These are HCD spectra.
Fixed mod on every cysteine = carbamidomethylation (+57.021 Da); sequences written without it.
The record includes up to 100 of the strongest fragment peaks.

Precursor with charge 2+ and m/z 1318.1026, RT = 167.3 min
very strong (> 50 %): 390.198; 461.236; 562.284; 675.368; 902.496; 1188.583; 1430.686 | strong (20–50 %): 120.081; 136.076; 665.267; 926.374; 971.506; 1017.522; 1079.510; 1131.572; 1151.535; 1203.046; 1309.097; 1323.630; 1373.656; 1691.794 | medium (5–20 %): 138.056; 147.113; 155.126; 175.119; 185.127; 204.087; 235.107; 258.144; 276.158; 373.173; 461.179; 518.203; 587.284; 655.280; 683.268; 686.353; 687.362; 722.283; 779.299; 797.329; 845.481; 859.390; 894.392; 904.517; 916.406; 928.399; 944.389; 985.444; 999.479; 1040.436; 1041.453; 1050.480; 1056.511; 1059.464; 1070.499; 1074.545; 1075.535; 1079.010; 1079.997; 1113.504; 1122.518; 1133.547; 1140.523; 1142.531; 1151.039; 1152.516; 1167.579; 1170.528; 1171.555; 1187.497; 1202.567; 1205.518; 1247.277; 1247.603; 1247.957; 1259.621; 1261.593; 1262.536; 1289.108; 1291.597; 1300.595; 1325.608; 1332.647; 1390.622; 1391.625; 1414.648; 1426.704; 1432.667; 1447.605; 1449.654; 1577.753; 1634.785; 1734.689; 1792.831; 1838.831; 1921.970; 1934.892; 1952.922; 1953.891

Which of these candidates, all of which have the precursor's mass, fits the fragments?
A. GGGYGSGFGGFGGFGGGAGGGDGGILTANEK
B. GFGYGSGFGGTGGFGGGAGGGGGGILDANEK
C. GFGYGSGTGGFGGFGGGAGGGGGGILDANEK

A. The counts of b and y ions that match are 30 for A, 4 for B and 4 for C.

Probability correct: 99%
Annotation: 120.081 F immonium | 136.076 Y immonium | 147.113 y1 | 258.144 y2-H2O | 276.158 y2 | 373.173 y3-NH3 | 390.198 y3 | 461.179 b6-H2O | 461.236 y4 | 518.203 b7-H2O | 562.284 y5 | 655.280 a8 | 665.267 b8-H2O | 675.368 y6 | 683.268 b8 | 722.283 b9-H2O | 779.299 b10-H2O | 797.329 b10 | 845.481 y8 | 902.496 y9 | 926.374 b11-H2O | 944.389 b11 | 1017.522 y10 | 1040.436 b13-H2O | 1050.480 y24++ | 1070.499 y25-NH3++ | 1074.545 y11 | 1079.010 y25++ | 1079.510 y25++ 13C | 1113.504 y26-H2O++ | 1122.518 y26++ | 1131.572 y12 | 1142.531 y27-NH3++ | 1151.039 y27++ | 1151.535 y27++ 13C | 1171.555 y13-NH3 | 1187.497 b14-H2O | 1188.583 y13 | 1205.518 b14 | 1259.621 y14 | 1262.536 b15 | 1309.097 p-H2O++ | 1373.656 y16 | 1430.686 y17 | 1447.605 b18 | 1577.753 y18 | 1634.785 y19 | 1691.794 y20 | 1838.831 y21 | 1934.892 y23-H2O | 1952.922 y23